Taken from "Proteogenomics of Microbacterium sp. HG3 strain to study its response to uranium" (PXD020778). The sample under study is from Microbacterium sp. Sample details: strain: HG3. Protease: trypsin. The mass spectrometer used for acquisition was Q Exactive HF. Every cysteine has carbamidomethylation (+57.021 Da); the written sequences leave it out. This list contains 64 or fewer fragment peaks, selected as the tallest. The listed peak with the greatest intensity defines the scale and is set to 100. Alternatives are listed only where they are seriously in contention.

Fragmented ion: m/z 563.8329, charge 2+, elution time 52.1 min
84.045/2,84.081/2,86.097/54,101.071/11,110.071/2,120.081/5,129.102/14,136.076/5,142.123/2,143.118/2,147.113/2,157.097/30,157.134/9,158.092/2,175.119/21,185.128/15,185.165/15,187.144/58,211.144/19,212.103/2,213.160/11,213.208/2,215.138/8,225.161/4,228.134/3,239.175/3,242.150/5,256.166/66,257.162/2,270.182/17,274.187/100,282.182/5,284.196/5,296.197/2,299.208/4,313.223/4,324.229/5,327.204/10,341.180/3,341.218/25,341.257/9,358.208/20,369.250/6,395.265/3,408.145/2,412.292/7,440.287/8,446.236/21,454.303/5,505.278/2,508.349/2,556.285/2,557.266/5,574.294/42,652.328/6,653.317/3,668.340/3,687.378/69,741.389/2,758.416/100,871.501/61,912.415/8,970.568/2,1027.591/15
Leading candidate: VGVLALQGDVR - near certain
Modified residues: none | Formula: C49H87N15O15 | Monoisotopic mass: 1125.6506 Da | Precursor error: +0.6 ppm | Backbone bonds with an ion: 9 of 10 | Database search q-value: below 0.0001 | Observed mass: 1125.651 Da
Ion assignments:
175.119: y1
274.187: y2
446.236: y4
574.294: y5
687.378: y6
758.416: y7
871.501: y8
970.568: y9
1027.591: y10
157.097: b2
256.166: b3
369.250: b4
440.287: b5
158.092: y1-NH3
257.162: y2-NH3
556.285: y5-H2O
557.266: y5-NH3
741.389: y7-NH3
129.102: a2
341.257: a4
412.292: a5
157.134: internal LA-CO
185.128: internal LA
185.165: internal VL-CO
213.160: internal VL
242.150: internal LQ
270.182: internal GVL
284.196: internal VLA
341.218: internal GVLA
84.045: imm(Q-NH3)
86.097: imm(L/I)
101.071: imm(Q)
Apparently also in the isolation window: TIEDYFPNK, 2+, precursor 563.77. Ions: y1 147.113, b2 215.138, y3 358.208, y4 505.278, y5 668.340, y7 912.415